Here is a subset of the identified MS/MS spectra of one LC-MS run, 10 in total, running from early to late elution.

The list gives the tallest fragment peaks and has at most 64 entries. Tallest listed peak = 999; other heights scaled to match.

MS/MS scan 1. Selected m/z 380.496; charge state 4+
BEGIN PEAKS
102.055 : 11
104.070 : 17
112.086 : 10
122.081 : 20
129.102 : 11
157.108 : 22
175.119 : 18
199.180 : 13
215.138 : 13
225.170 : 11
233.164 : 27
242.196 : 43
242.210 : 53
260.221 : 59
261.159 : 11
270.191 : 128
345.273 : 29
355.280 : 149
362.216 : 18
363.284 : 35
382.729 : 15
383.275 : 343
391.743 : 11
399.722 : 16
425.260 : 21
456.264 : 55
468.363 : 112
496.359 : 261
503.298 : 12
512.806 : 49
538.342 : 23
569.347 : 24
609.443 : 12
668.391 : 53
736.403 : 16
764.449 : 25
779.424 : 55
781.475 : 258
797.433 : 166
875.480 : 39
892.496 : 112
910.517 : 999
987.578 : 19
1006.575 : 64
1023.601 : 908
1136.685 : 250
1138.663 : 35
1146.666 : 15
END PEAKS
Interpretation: RLILIESRIHRL
Match probability: 98%
Other possibilities: none
Explained intensity: 78%
Residues whose order the peaks leave open: R1-L2, S7-R8, H10-L12
Peaks accounted for:
* 102.06 = imm(E)
* 112.09 = imm(R-NH3)
* 242.20 = a(2)
* 270.19 = b(2)
* 355.28 = a(3)
* 382.73 = y(6)-NH3++
* 383.28 = b(3)
* 425.26 = y(3)
* 468.36 = a(4)
* 496.36 = b(4)
* 503.30 = y(8)-H2O++
* 538.34 = y(4)
* 609.44 = b(5)
* 764.45 = y(6)-NH3
* 781.48 = y(6)
* 910.52 = y(7)
* 1006.58 = y(8)-NH3
* 1023.60 = y(8)
* 1136.69 = y(9)

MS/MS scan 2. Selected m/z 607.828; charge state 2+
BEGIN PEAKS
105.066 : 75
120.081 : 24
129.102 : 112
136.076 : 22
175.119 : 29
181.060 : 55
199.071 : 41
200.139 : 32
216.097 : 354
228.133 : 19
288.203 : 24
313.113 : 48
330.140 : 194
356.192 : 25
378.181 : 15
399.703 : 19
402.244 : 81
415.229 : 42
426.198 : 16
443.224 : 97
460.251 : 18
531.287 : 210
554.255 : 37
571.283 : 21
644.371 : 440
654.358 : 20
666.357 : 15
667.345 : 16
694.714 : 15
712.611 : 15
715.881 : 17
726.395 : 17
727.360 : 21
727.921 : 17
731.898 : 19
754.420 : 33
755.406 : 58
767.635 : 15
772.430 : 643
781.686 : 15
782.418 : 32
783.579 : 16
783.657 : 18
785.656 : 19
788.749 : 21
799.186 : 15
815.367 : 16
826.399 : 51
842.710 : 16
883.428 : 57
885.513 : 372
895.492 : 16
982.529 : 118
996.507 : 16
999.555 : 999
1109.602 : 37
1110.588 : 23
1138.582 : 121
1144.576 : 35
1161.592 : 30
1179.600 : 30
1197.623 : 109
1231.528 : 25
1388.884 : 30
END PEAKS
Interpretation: SQNLQLENLR
Match probability: 99%
Other possibilities: none
Explained intensity: 77%
Residues whose order the peaks leave open: S1-Q2
Peaks accounted for:
* 175.12 = y(1)
* 199.07 = b(2)-NH3
* 200.14 = int. NL-CO
* 216.10 = b(2)
* 228.13 = int. NL
* 288.20 = y(2)
* 313.11 = b(3)-NH3
* 330.14 = b(3)
* 356.19 = int. QNL
* 402.24 = y(3)
* 415.23 = a(4)
* 426.20 = b(4)-NH3
* 443.22 = b(4)
* 531.29 = y(4)
* 554.26 = b(5)-NH3
* 571.28 = b(5)
* 644.37 = y(5)
* 666.36 = b(6)-H2O
* 667.35 = b(6)-NH3
* 754.42 = y(6)-H2O
* 755.41 = y(6)-NH3
* 772.43 = y(6)
* 885.51 = y(7)
* 982.53 = y(8)-NH3
* 999.56 = y(8)
* 1109.60 = y(9)-H2O
* 1110.59 = y(9)-NH3

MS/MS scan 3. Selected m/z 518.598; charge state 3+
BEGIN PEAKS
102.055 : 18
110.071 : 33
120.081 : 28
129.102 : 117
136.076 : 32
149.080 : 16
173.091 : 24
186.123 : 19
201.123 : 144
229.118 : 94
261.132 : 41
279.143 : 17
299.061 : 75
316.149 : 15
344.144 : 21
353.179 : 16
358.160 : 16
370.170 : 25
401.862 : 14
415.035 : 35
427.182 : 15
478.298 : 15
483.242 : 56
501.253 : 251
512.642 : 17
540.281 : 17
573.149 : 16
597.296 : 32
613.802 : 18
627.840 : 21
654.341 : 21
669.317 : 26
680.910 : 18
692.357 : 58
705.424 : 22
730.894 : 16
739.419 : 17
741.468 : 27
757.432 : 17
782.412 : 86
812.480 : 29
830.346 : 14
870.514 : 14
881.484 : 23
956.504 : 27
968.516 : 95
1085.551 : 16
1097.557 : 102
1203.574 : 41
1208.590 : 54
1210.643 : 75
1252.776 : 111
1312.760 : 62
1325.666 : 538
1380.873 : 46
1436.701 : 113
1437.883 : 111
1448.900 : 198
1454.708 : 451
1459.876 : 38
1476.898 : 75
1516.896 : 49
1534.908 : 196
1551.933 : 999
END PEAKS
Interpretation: VEDLESVGKGAVHDV
Match probability: 99%
Other possibilities: none
Explained intensity: 38%
Residues whose order the peaks leave open: G8-K9, H13-D14
Peaks accounted for:
* 102.06 = imm(E)
* 110.07 = imm(H)
* 201.12 = a(2)
* 229.12 = b(2)
* 316.15 = a(3)
* 344.14 = b(3)
* 358.16 = int. EDL
* 370.17 = y(3)
* 540.28 = y(5)
* 597.30 = y(6)
* 654.34 = y(13)-H2O++
* 782.41 = y(8)
* 881.48 = y(9)
* 968.52 = y(10)
* 1085.55 = b(11)
* 1097.56 = y(11)
* 1210.64 = y(12)
* 1325.67 = y(13)
* 1436.70 = b(14)
* 1454.71 = y(14)

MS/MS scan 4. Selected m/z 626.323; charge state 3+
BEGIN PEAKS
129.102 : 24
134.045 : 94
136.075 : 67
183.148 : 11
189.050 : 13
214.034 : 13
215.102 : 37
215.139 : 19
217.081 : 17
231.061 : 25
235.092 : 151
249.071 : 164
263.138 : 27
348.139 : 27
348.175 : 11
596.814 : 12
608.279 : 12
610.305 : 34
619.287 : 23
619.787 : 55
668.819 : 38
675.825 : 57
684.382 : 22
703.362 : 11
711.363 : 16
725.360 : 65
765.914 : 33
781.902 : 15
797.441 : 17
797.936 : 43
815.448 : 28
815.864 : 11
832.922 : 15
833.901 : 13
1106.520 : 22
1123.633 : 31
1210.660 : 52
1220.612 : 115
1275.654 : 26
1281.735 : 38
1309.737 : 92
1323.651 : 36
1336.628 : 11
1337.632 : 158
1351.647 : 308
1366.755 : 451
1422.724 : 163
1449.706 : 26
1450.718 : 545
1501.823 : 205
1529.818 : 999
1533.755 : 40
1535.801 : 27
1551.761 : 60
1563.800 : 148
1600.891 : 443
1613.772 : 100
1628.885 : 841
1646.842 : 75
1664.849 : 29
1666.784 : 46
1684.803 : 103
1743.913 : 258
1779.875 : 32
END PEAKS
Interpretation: RPGLGEPRFISVGYVDD
Match probability: 90%
Other possibilities: none
Explained intensity: 57%
Residues whose order the peaks leave open: R1-I10
Peaks accounted for:
* 134.05 = y(1)
* 136.08 = imm(Y)
* 215.10 = int. VD
* 231.06 = y(2)-H2O
* 249.07 = y(2)
* 263.14 = int. YV
* 348.14 = y(3)
* 1123.63 = b(10)
* 1210.66 = b(11)
* 1281.74 = a(12)
* 1309.74 = b(12)
* 1366.76 = b(13)
* 1501.82 = a(14)
* 1529.82 = b(14)
* 1600.89 = a(15)
* 1628.89 = b(15)
* 1743.91 = b(16)

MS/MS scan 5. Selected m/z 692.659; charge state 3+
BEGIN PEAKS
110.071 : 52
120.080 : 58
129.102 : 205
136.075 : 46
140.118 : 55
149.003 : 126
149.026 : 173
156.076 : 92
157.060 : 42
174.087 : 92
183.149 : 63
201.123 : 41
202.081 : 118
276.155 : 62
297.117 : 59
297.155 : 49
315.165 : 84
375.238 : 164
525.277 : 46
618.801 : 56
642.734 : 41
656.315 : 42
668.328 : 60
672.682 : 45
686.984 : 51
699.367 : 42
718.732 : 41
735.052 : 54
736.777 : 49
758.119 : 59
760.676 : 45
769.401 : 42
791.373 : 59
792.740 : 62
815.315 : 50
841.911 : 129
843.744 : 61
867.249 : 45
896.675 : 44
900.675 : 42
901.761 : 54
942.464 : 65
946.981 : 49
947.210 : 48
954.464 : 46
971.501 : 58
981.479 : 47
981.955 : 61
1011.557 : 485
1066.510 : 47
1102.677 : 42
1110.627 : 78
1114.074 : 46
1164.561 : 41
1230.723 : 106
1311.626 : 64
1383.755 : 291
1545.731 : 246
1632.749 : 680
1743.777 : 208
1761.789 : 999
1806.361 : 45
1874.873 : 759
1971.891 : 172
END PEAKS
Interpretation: NSLESYAFNMKATVEDEK
Match probability: 99%
Other possibilities: none
Explained intensity: 52%
Residues whose order the peaks leave open: N1-S2, Y6-A7, N9-K11, A12-D16, E17-K18
Peaks accounted for:
* 120.08 = imm(F)
* 129.10 = y(1)-H2O
* 136.08 = imm(Y)
* 174.09 = a(2)
* 201.12 = int. SL
* 202.08 = b(2)
* 276.16 = y(2)
* 297.16 = b(3)-H2O
* 315.17 = b(3)
* 656.32 = y(11)++
* 686.98 = precursor-NH3+++
* 791.37 = y(7)
* 1164.56 = y(10)
* 1311.63 = y(11)
* 1545.73 = y(13)
* 1632.75 = y(14)
* 1743.78 = y(15)-H2O
* 1761.79 = y(15)
* 1874.87 = y(16)

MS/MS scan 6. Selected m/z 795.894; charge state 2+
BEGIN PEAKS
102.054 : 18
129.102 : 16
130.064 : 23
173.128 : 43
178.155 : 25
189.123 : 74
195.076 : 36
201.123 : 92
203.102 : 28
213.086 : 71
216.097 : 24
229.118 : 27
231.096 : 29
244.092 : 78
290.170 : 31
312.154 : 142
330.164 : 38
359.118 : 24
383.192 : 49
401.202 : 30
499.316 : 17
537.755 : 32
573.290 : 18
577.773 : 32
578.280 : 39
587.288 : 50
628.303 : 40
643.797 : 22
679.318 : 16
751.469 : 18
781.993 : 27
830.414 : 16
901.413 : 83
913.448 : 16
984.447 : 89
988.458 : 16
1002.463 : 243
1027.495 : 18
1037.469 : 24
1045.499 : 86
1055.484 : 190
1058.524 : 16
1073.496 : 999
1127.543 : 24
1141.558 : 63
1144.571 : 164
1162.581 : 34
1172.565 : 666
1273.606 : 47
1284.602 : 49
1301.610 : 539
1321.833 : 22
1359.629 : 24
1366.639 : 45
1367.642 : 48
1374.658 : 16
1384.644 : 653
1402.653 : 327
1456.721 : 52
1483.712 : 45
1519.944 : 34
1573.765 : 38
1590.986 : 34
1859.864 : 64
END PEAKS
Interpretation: NEDLRSWTAVETVA
Match probability: 99%
Other possibilities: none
Explained intensity: 82%
Residues whose order the peaks leave open: N1-E2, L4-R5, S6-W7, V13-A14
Peaks accounted for:
* 102.05 = imm(E)
* 173.13 = int. TV-CO
* 189.12 = y(2)
* 201.12 = int. TV
* 203.10 = int. ET-CO
* 213.09 = int. ET-H2O
* 216.10 = a(2)
* 229.12 = int. DL
* 231.10 = int. ET
* 244.09 = b(2)
* 290.17 = y(3)
* 312.15 = int. VET-H2O
* 330.16 = int. VET
* 359.12 = b(3)
* 401.20 = y(4)-H2O
* 628.30 = b(5)
* 901.41 = b(7)
* 984.45 = b(8)-H2O
* 1002.46 = b(8)
* 1045.50 = a(9)
* 1055.48 = b(9)-H2O
* 1073.50 = b(9)
* 1144.57 = a(10)
* 1172.57 = b(10)
* 1273.61 = a(11)
* 1301.61 = b(11)
* 1374.66 = a(12)
* 1384.64 = b(12)-H2O
* 1402.65 = b(12)
* 1483.71 = b(13)-H2O

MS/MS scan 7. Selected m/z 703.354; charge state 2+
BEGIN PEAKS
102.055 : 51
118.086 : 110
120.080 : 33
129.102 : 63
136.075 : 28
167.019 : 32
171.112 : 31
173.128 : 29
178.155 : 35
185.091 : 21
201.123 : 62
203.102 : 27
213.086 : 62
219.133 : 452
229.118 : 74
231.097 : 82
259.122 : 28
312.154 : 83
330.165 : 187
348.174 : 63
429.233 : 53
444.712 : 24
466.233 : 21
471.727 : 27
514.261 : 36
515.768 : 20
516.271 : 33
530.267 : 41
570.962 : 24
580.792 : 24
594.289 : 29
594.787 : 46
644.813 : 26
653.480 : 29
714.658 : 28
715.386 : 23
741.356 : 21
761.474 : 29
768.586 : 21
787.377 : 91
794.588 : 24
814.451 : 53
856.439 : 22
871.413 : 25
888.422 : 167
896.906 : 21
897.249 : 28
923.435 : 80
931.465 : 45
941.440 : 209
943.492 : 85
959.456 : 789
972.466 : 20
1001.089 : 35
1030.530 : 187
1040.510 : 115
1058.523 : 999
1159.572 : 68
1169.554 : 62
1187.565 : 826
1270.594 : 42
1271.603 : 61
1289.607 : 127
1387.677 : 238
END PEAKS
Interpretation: EDLRSWTAVETV
Match probability: 98%
Other possibilities: none
Explained intensity: 77%
Residues whose order the peaks leave open: E1-R4, S5-W6
Peaks accounted for:
* 102.06 = a(1)
* 118.09 = y(1)
* 171.11 = int. AV
* 201.12 = y(2)-H2O
* 203.10 = int. ET-CO
* 213.09 = int. ET-H2O
* 219.13 = y(2)
* 229.12 = int. DL
* 231.10 = int. ET
* 330.17 = a(3)
* 348.17 = y(3)
* 429.23 = y(4)-H2O
* 444.71 = b(7)++
* 514.26 = b(4)
* 515.77 = y(9)-H2O++
* 594.29 = b(10)++
* 644.81 = b(11)++
* 787.38 = b(6)
* 888.42 = b(7)
* 931.47 = a(8)
* 941.44 = b(8)-H2O
* 959.46 = b(8)
* 1030.53 = y(9)-H2O
* 1040.51 = b(9)-H2O
* 1058.52 = b(9)
* 1159.57 = a(10)
* 1169.55 = b(10)-H2O
* 1187.57 = b(10)
* 1270.59 = b(11)-H2O
* 1271.60 = b(11)-H2O M+1

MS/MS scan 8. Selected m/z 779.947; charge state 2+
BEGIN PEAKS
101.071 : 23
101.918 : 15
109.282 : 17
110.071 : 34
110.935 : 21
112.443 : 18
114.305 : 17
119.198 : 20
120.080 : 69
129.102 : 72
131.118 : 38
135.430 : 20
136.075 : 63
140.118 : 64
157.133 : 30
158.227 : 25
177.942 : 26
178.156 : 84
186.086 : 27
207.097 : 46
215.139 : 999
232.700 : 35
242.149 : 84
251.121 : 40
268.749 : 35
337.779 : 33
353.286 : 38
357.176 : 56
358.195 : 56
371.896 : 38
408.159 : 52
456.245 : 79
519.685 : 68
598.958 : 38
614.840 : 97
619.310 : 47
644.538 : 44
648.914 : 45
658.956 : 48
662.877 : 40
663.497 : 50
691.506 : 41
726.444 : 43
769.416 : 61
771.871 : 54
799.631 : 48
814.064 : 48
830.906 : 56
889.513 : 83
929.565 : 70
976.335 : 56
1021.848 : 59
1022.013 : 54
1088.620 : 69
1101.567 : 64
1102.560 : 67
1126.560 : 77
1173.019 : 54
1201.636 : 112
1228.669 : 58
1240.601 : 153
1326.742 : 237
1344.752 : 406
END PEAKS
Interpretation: LQDVYKIGGIGTVPV
Match probability: 85%
Other possibilities: none
Explained intensity: 42%
Residues whose order the peaks leave open: L1-Q2, K6-V13, P14-V15
Peaks accounted for:
* 101.07 = imm(Q)
* 136.08 = imm(Y)
* 215.14 = y(2)
* 242.15 = b(2)
* 357.18 = b(3)
* 456.25 = b(4)
* 619.31 = b(5)
* 1326.74 = b(13)-H2O
* 1344.75 = b(13)

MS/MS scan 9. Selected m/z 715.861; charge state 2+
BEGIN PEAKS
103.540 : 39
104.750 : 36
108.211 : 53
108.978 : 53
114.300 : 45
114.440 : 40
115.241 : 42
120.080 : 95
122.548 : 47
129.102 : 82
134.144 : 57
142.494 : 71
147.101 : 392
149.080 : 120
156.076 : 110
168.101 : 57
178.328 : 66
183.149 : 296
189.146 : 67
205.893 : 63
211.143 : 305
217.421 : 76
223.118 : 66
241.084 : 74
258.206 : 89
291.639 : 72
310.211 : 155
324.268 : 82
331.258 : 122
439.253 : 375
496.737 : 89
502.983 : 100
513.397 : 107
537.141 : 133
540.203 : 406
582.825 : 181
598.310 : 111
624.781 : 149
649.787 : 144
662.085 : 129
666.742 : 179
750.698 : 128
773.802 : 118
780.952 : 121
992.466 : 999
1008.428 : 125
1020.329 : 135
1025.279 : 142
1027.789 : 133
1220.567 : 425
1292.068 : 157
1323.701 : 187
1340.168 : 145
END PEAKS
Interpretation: PIVEPEILPDGDH
Match probability: 90%
Other possibilities: none
Explained intensity: 41%
Residues whose order the peaks leave open: P1-I2, P5-L8, P9-D12
Peaks accounted for:
* 156.08 = y(1)
* 183.15 = a(2)
* 211.14 = b(2)
* 310.21 = b(3)
* 439.25 = b(4)
* 496.74 = y(9)++
* 540.20 = y(5)
* 992.47 = y(9)
* 1220.57 = y(11)

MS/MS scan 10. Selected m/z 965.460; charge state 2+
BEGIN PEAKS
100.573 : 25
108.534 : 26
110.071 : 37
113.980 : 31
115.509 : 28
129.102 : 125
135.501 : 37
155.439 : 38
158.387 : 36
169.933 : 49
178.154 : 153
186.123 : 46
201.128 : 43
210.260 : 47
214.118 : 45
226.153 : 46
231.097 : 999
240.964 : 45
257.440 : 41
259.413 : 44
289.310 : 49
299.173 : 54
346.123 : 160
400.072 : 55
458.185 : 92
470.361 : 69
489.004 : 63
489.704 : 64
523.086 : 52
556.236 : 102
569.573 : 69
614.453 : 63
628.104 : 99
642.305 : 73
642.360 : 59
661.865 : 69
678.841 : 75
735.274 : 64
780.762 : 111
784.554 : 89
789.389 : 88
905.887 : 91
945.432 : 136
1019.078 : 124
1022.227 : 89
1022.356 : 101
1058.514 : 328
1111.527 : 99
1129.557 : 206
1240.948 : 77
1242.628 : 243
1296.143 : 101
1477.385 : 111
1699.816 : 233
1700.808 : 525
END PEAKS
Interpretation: EGETDWKVIAINVEDPD
Match probability: 90%
Other possibilities: none
Explained intensity: 45%
Residues whose order the peaks leave open: E1-V8, V13-E14, P16-D17
Peaks accounted for:
* 186.12 = int. NV-CO
* 214.12 = int. NV
* 231.10 = y(2)
* 299.17 = int. AIN
* 346.12 = y(3)
* 458.19 = int. NVED
* 678.84 = b(12)++
* 945.43 = b(8)
* 1058.51 = b(9)
* 1111.53 = b(10)-H2O
* 1129.56 = b(10)
* 1242.63 = b(11)
* 1699.82 = b(15)

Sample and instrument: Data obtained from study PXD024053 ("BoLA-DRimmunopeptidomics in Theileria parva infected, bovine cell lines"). Sample organism: Bos taurus. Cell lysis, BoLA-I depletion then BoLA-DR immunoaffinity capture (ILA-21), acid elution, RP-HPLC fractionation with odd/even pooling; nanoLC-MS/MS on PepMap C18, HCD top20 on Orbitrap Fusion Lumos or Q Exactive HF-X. Prep note: protease digestion skipped.